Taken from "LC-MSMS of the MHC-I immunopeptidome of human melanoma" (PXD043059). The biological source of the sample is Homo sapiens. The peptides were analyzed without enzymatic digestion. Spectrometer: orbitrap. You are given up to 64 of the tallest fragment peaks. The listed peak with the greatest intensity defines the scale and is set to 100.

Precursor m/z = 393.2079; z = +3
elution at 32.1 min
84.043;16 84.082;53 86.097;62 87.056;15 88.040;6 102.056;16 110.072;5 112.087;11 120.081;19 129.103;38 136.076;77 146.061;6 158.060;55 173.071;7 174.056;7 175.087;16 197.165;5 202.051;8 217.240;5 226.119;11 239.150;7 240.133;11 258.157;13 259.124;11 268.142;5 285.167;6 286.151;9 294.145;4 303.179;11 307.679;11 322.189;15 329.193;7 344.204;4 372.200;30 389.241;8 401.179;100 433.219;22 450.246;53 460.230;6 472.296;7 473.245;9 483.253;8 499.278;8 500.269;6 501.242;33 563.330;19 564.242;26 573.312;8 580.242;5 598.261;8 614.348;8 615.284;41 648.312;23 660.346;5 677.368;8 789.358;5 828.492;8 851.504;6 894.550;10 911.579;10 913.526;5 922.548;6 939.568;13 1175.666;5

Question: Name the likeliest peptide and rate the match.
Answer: RTNENIQRF [very high, 99%]

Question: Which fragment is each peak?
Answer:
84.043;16[immonium E-H2O] 84.082;53[?] 86.097;62[immonium L/I] 87.056;15[immonium N] 88.040;6[?] 102.056;16[immonium E] 110.072;5[?] 112.087;11[immonium R-NH3] 120.081;19[immonium F] 129.103;38[?] 136.076;77[?] 146.061;6[?] 158.060;55[?] 173.071;7[?] 174.056;7[?] 175.087;16[?] 197.165;5[?] 202.051;8[?] 217.240;5[?] 226.119;11[?] 239.150;7[?] 240.133;11[?] 258.157;13[b2] 259.124;11[?] 268.142;5[?] 285.167;6[?] 286.151;9[?] 294.145;4[?] 303.179;11[?] 307.679;11[?] 322.189;15[y2] 329.193;7[?] 344.204;4[a3] 372.200;30[b3] 389.241;8[?] 401.179;100[?] 433.219;22[y3-NH3] 450.246;53[y3] 460.230;6[?] 472.296;7[?] 473.245;9[a4] 483.253;8[?] 499.278;8[?] 500.269;6[?] 501.242;33[b4] 563.330;19[y4] 564.242;26[?] 573.312;8[?] 580.242;5[?] 598.261;8[b5-NH3] 614.348;8[?] 615.284;41[b5] 648.312;23[?] 660.346;5[y5-NH3] 677.368;8[y5] 789.358;5[?] 828.492;8[?] 851.504;6[?] 894.550;10[?] 911.579;10[?] 913.526;5[?] 922.548;6[?] 939.568;13[?] 1175.666;5[?]

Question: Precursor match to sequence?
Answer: Compared with the calculated m/z (393.2073), the error amounts to +1.6 ppm.

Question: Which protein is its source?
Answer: Ras GTPase-activating protein 1 (RASA1, P20936), residues 391 to 399.